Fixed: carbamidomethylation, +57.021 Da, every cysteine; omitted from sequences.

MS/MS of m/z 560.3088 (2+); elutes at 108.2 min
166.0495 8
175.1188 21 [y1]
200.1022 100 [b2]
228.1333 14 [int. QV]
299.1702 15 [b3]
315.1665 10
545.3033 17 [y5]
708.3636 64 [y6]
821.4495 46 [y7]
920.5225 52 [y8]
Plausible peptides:
1) AQVLYGLAER - 99%
Mass error: -4.8 ppm; Cleavages seen: 5 of 9; Cleavage: one end was not made by the enzyme

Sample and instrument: Sample conditions: organism: Trichodesmium; material: colonies of mixed morphology; setting: open ocean surface, subtropical Atlantic; extract: SDS protein extract, tryptic digest. Proteins were digested with trypsin. For these measurements the instrument was Q Exactive HF.